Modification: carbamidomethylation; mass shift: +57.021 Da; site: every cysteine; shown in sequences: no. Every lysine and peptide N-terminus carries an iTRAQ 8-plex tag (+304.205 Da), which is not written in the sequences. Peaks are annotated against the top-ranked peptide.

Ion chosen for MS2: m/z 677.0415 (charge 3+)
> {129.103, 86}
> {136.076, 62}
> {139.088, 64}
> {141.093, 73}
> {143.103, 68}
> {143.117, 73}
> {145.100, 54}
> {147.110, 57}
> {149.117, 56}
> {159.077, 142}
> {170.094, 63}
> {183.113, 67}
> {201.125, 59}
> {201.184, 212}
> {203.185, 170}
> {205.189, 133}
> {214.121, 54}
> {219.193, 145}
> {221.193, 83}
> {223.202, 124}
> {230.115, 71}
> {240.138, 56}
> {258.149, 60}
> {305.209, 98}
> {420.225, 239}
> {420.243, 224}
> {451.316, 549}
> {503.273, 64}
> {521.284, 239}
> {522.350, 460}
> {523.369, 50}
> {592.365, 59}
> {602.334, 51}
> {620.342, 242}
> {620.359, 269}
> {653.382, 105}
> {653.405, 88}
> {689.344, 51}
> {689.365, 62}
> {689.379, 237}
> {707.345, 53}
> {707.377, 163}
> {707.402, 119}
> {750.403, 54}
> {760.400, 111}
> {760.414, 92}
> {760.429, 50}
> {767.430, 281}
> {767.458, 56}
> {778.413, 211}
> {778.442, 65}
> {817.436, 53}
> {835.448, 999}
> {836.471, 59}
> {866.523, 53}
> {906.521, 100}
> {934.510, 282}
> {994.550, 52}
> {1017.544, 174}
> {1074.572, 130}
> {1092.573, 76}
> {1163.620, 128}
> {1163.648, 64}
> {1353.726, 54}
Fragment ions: 451.316 [y1 +K] | 522.350 [y2 +A] | 653.405 [y3 +M] | 767.430 [y4 +N] | 866.523 [y5 +V] | 994.550 [y7 +GA] | 420.243 [b1 +D] | 521.284 [b2 +T] | 620.359 [b3 +V] | 707.377 [b4 +S] | 778.413 [b5 +A] | 835.448 [b6 +G] | 934.510 [b7 +V] | 1092.573 [b9 +TG] | 1163.620 [b10 +A] | 750.403 [y4-NH3] | 503.273 [b2-H2O] | 602.334 [b3-H2O] | 689.379 [b4-H2O] | 760.414 [b5-H2O] | 817.436 [b6-H2O] | 1017.544 [b8-H2O] | 1074.572 [b9-H2O] | 592.365 [a3] | 906.521 [a7] | 159.077 [int SA] | 230.115 [int TGA] | 305.209 [intact tag]
ID: DTVSAGVTGAVNMAK (0.99)
PTMs: only the fixed ones
Calculated monoisotopic mass: 2028.1135 Da
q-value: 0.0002
Protein: Perilipin 4 (PLIN4, A0ABI8ARC9)

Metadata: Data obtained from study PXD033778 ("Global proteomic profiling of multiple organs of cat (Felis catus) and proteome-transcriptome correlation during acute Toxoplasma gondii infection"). The analysed material came from Felis catus. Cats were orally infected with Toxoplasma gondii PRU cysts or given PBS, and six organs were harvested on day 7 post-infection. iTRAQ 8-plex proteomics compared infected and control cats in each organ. Conditions of this sample: time: 7 days post-infection. Peptides were generated by digestion with trypsin. Instrument | TripleTOF 5600.